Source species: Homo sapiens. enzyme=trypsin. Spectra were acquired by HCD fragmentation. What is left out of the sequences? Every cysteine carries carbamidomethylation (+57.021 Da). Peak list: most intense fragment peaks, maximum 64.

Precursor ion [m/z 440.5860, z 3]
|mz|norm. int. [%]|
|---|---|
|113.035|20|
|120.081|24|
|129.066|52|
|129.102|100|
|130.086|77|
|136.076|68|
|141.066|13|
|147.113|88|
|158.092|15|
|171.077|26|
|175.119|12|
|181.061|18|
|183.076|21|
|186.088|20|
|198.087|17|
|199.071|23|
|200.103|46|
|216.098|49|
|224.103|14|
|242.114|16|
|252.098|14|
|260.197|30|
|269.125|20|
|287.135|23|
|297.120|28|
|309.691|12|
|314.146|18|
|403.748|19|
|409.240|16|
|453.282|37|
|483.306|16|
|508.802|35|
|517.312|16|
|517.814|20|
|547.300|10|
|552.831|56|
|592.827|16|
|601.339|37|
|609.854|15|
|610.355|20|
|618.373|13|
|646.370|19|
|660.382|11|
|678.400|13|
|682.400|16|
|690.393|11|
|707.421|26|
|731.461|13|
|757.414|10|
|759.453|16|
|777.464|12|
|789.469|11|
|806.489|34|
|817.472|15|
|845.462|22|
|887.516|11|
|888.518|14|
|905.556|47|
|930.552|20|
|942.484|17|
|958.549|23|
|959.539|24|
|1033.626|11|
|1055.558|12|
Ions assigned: 129.10: y1-H2O, 130.09: y1-NH3, 136.08: imm. Y, 147.11: y1, 158.09: int(NA-CO), 186.09: int(NA), 198.09: b2-H2O, 199.07: b2-NH3, 200.10: int(AQ), 216.10: b2, 260.20: y2, 269.13: b3-H2O, 287.14: b3, 314.15: int(NAQ), 403.75: y6++, 453.28: y7++, 483.31: int(QVVR), 508.80: y8-NH3++, 517.31: y8++, 517.81: y8++ M+1, 547.30: int(VRQY), 552.83: y9++, 601.34: y10-NH3++, 609.85: y10++, 610.36: y10++ M+1, 690.39: y5-NH3, 707.42: y5, 789.47: y6-NH3, 806.49: y6, 905.56: y7, 1033.63: y8
Match: TNAQVVRQYLK
Confidence: confident
Explained intensity: 64% | Backbone bonds with an ion: 8 of 10 | Measured neutral mass: 1318.736 Da | Residues the ladder does not order: R7-Y9